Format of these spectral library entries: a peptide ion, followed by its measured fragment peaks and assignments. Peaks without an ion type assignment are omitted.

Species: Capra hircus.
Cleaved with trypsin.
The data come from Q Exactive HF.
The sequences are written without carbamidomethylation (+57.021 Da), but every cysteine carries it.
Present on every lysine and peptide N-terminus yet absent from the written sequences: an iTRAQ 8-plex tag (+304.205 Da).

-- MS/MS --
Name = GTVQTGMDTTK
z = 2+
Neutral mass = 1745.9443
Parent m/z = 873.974
m/z	intensidad	asignación
101.071	56	imm Q
104.053	89	imm M
217.082	77	int DT
228.135	67	int VQ
305.209	284	intact tag
362.229	752	b1
435.283	234	a2
445.266	519	b2-H2O
451.312	513	y1
463.277	1000	b2
534.350	399	a3
544.331	256	b3-H2O
552.361	232	y2
562.345	640	b3
653.410	510	y3
662.406	229	a4
690.404	775	b4
763.460	68	a5
768.439	176	y4
773.441	142	b5-H2O
791.453	213	b5
830.464	83	b6-H2O
848.469	351	b6
951.512	139	a7
956.505	234	y6
979.512	188	b7
1057.546	181	y7
1094.533	410	b8
1168.572	56	y8-NH3
1177.582	73	b9-H2O
1185.583	91	y8
Estimated probability: 99%

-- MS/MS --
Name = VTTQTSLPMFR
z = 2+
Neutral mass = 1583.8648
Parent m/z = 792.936
m/z	intensidad	asignación
101.072	83	imm Q
112.087	71	imm R-NH3
158.093	104	y1-NH3
175.119	579	y1
201.105	138	int PM-CO
212.103	45	int TQ-H2O
229.100	191	int PM
230.113	114	int TQ
251.121	46	int MF-CO
279.114	44	int MF
305.162	272	y2-NH3
313.153	54	int TTQ-H2O
322.189	95	y2
331.161	38	int TTQ
376.169	89	int PMF
376.284	194	a1
404.278	762	b1
436.205	77	y3-NH3
453.229	41	y3
487.312	98	b2-H2O
490.250	103	y8++
505.326	114	b2
533.254	539	y4-NH3
550.280	560	y4
588.361	66	b3-H2O
606.373	67	b3
646.337	60	y5-NH3
663.365	114	y5
734.436	91	b4
750.397	211	y6
783.931	51	parent-H2O++
817.463	42	b5-H2O
835.477	65	b5
851.445	293	y7
904.494	164	b6-H2O
922.512	101	b6
962.478	81	y8-NH3
979.508	186	y8
1007.610	38	a7
1017.597	48	b7-H2O
1035.589	41	b7
1080.551	347	y9
1163.597	80	y10-H2O
1181.599	1000	y10
1263.668	36	b9
Estimated probability: 99%

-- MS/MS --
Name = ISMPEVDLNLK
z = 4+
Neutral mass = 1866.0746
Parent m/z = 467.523
m/z	intensidad	asignación
102.055	41	imm E
104.053	931	imm M
199.108	544	int PE-CO
215.103	41	int VD
227.103	1000	int PE
228.134	79	int LN
282.704	24	y2++
305.208	344	intact tag
326.134	32	int EVD-H2O
344.145	44	int EVD
390.297	117	a1
418.293	719	b1
441.198	682	int PEVD
451.314	989	y1
477.330	93	a2
487.314	902	b2-H2O
505.324	715	b2
554.281	82	int PEVDL
564.398	239	y2
608.376	106	a3
618.354	167	b3-H2O
636.365	311	b3
661.421	68	y3-NH3
668.325	47	int PEVDLN
678.443	122	y3
791.521	55	y4
834.460	25	a5
862.463	167	b5
889.529	33	y5-NH3
906.549	44	y5
1005.623	49	y6
1076.561	113	b7
Estimated probability: 98%

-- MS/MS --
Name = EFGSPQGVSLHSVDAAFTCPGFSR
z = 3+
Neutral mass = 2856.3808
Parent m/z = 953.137
m/z	intensidad	asignación
110.071	1000	imm H
112.087	24	imm R-NH3
129.102	30	int GV-CO
133.043	29	imm C(cam)
155.082	33	int PG
157.097	34	int GV
158.093	24	y1-NH3
175.119	105	y1
207.088	39	int HS-H2O
225.098	130	int HS
226.119	152	int PQ
244.130	34	int GVS
251.151	37	int LH
262.152	30	y2
283.140	100	int PQG
302.150	47	int PGF
320.171	45	int SLH-H2O
338.183	45	int SLH
382.210	25	int PQGV
406.260	33	a1
434.253	307	b1
439.196	50	int HSVD
469.243	24	int PQGVS
546.268	116	y5-NH3
553.323	35	a2
563.296	173	y5
581.324	101	b2
638.343	106	b3
697.377	71	a4
706.299	30	y6-NH3
707.366	155	b4-H2O
723.325	71	y6
725.373	372	b4
757.394	32	b12-NH3++
824.363	63	y7
950.486	100	b6
971.444	91	y8
1007.509	128	b7
1042.474	79	y9
1106.567	62	b8
1113.516	195	y10
1114.516	203	y10 iso1
1175.599	59	b9-H2O
1176.598	59	b9-NH3
1193.603	75	b9
1228.542	116	y11
1229.547	143	y11 iso1
1288.664	33	b10-H2O
1289.681	35	b10-NH3
1306.700	46	b10
1327.603	75	y12
1328.604	91	y12 iso1
1414.651	138	y13
1415.651	204	y13 iso1
1551.702	52	y14
1552.711	87	y14 iso1
Estimated probability: 99%

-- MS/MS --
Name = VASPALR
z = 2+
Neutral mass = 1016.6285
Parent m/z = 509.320
m/z	intensidad	asignación
112.087	110	imm R-NH3
158.092	179	y1-NH3
175.119	1000	y1
228.650	164	y4++
238.119	74	int ASP-H2O
256.129	182	int ASP
271.177	197	y2-NH3
282.181	136	int PAL
288.204	78	y2
299.172	38	y6-NH3++
327.167	74	int ASPA
342.214	72	y3-NH3
359.241	80	y3
369.215	41	int SPAL
376.283	139	a1
404.278	484	b1
439.268	468	y4-NH3
456.293	386	y4
475.314	256	b2
525.315	36	y5-H2O
526.297	105	y5-NH3
534.353	40	a3
543.326	261	y5
562.347	340	b3
596.350	48	y6-H2O
614.362	822	y6
702.443	77	a5
730.435	178	b5
Estimated probability: 99%